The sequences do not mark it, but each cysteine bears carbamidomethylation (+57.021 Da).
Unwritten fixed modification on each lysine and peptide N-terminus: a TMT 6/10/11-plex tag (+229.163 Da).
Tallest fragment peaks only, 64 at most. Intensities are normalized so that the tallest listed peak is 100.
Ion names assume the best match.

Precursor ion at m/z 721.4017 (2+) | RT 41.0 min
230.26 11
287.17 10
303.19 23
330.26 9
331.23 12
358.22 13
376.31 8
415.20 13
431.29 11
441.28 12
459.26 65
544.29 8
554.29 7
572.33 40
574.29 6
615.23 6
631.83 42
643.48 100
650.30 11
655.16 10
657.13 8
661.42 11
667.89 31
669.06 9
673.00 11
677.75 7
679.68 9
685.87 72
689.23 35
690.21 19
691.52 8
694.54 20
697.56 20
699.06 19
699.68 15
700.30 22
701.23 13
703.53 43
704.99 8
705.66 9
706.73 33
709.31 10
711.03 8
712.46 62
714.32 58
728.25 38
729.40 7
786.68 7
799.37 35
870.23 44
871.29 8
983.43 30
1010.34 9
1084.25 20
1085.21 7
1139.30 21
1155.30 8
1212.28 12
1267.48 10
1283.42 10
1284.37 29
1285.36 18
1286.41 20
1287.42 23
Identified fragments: 287.17: b1; 303.19: y3; 330.26: a2; 358.22: b2; 415.20: y4-NH3; 431.29: a3; 441.28: b3-H2O; 459.26: b3; 544.29: a4; 554.29: b4-H2O; 572.33: b4; 574.29: y6; 615.23: a5; 643.48: b5; 712.46: parent-H2O++; 714.32: b6; 728.25: y8; 729.40: y8 isotope; 799.37: y9; 870.23: y10; 871.29: y10 isotope; 983.43: y11; 1010.34: b10; 1084.25: y12; 1085.21: y12 isotope; 1155.30: y13; 1267.48: b13
Candidate: GATLAAPGAAEGAR [confident, 99%]
Formula: C58[13C]4H105N18[15N]O20
Calculated mass: 1440.7888 Da
Explained intensity: 49%
From protein: Fidgetin-like protein 2 (FIGNL2, A6NMB9)
Protein's organism: Homo sapiens
Precursor neutral mass: 1440.789 Da
Order not fixed by the main ion series: P7-G8, G12-A13

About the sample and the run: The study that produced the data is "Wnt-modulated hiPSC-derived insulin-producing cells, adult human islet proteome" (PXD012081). Biological source: Homo sapiens. Conditions of this sample: run type: fraction series; material: hiPSC-derived pancreatic endocrine cells and adult pancreatic islets (mixed in TMT pool); extract: basic pH reversed-phase peptide fraction. The protein sample was treated with trypsin for digestion. Instrument used: Orbitrap Fusion. Fragmentation used: CID. Low-resolution MS/MS; allow 0.5 m/z on fragment masses.